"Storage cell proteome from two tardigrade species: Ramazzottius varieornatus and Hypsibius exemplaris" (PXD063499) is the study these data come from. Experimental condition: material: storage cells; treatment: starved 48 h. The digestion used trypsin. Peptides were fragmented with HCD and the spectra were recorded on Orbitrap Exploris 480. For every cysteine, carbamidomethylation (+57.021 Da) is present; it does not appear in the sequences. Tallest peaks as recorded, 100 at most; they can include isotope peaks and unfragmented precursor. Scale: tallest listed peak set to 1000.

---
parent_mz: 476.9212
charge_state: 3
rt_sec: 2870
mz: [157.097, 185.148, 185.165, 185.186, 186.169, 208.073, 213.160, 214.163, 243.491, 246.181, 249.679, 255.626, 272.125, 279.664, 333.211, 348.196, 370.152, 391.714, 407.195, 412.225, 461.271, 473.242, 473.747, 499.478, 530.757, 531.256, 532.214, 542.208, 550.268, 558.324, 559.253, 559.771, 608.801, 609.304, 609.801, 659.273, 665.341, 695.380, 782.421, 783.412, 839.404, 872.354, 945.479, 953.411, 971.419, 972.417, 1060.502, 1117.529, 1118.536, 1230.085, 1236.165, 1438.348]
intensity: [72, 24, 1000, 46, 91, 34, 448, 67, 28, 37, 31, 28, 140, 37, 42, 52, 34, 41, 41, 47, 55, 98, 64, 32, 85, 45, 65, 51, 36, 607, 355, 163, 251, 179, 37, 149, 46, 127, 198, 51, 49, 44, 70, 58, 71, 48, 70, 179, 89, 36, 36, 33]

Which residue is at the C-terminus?
That is lysine (K).

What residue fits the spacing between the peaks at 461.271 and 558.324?
Between the peaks lies a gap of 97.053, matching proline (P), for which the residue mass is 97.053.

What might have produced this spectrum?
VLVGDYSHPGASVK [0.99]

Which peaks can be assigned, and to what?
157.097 int. VG | 185.165 a2+ | 186.169 a2+ isotope | 213.160 b2+ | 214.163 b2+ isotope | 246.181 y2+ | 272.125 int. VGD | 279.664 y6++ | 333.211 y3+ | 348.196 y7++ | 391.714 y8++ | 461.271 y5+ | 473.242 y9++ | 473.747 y9++ isotope | 530.757 y10++ | 531.256 y10++ isotope | 550.268 y11-H2O++ | 558.324 y6+ | 608.801 y12++ | 609.304 y12++ isotope | 609.801 y12++ 2nd isotope | 665.341 y13++ | 695.380 y7+ | 782.421 y8+ | 945.479 y9+ | 1060.502 y10+ | 1117.529 y11+ | 1118.536 y11+ isotope

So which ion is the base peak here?
The signal at m/z 185.165 corresponds to a2+, namely the first 2 residues (VL), charge 1+, minus CO.